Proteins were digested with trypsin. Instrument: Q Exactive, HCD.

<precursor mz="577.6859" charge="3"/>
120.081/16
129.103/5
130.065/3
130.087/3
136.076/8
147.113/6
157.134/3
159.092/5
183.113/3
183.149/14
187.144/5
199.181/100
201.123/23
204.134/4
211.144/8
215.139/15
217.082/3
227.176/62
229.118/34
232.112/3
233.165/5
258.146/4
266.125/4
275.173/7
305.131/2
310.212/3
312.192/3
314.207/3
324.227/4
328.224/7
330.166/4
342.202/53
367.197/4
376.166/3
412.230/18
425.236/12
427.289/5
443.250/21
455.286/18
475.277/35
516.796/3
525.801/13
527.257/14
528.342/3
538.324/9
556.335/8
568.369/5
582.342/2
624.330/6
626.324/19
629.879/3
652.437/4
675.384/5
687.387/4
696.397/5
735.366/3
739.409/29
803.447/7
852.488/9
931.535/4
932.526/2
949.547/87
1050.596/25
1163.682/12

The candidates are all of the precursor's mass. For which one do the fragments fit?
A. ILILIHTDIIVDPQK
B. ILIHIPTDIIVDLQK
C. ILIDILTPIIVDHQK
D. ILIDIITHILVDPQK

ILIDILTPIIVDHQK, candidate C. Per candidate, the matched b and y ions number 4 for A, 4 for B, 17 for C and 12 for D.

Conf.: almost certain
Labelled peaks:
* 129.10 = y1-H2O+
* 130.09 = y1-NH3+
* 147.11 = y1+
* 183.15 = int. PI-CO
* 187.14 = int. LT-CO
* 199.18 = a2+
* 201.12 = int. ID-CO
* 211.14 = int. PI
* 215.14 = int. LT
* 227.18 = b2+
* 229.12 = int. ID
* 258.15 = y2-NH3+
* 266.13 = int. HQ
* 275.17 = y2+
* 310.21 = int. ILT-H2O
* 312.19 = int. LTP
* 324.23 = int. PII
* 328.22 = int. ILT
* 342.20 = int. LID
* 412.23 = y3+
* 427.29 = a4+
* 443.25 = int. DILT
* 455.29 = b4+
* 475.28 = y8++
* 516.80 = y9-H2O++
* 525.80 = y9++
* 527.26 = y4+
* 538.32 = int. PIIVD
* 568.37 = b5+
* 582.34 = y10++
* 626.32 = y5+
* 629.88 = y11-H2O++
* 675.38 = int. PIIVDH
* 687.39 = y12-H2O++
* 696.40 = y12++
* 739.41 = y6+
* 852.49 = y7+
* 931.54 = y8-H2O+
* 932.53 = y8-NH3+
* 949.55 = y8+
* 1050.60 = y9+
* 1163.68 = y10+